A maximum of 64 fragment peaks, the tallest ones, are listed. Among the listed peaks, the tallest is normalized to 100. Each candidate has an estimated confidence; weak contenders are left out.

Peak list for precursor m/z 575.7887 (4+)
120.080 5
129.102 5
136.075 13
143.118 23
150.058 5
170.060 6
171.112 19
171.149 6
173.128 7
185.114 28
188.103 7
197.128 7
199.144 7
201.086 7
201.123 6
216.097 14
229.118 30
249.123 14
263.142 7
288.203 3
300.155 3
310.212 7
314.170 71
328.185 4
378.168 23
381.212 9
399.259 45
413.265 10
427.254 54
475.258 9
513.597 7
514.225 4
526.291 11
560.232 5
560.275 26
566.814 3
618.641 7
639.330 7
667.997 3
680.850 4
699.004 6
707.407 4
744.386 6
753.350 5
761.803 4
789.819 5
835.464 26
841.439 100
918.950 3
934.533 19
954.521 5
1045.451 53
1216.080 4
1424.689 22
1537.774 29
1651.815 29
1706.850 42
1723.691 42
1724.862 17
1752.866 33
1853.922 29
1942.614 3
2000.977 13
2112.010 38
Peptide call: VAEFTTNLM(ox)EEEEKSKSLAK
Confidence: fairly high
Mods: oxidation on M9
Elemental formula: C98H162N24O37S
Intensity explained: 27%
Bonds covered: 8 of 19
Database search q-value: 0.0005
From protein: Myosin-9 (Myh9, Q8VDD5)
Location: 1001-1020
Organism: Mus musculus
Residues whose order the peaks leave open: V1-A2, E10-K20
Explained peaks:
| m/z | ion |
|---|---|
| 639.33 | y11++ |
| 1424.69 | y12+ |
| 1537.77 | y13+ |
| 1651.82 | y14+ |
| 1752.87 | y15+ |
| 1853.92 | y16+ |
| 618.64 | y16+++ |
| 2000.98 | y17+ |
| 171.11 | b2+ |
| 300.16 | b3+ |
| 129.10 | y1-H2O+ |
| 201.12 | y2-NH3+ |
| 918.95 | y16-NH3++ |
| 2112.01 | y18-H2O+ |
| 143.12 | a2+ |
| 378.17 | internal-EFT |
| 120.08 | Imm-F |

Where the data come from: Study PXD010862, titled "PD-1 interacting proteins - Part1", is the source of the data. The analysed material came from Mus musculus. Sample details: material: CD4+ effector T cells; extract: Strep-Tactin affinity purification of PD-1 complexes. Digest: trypsin. Mass spectrometer: Orbitrap Fusion Lumos. Fragment peaks have been charge-reduced to 1+ wherever their charge could be determined.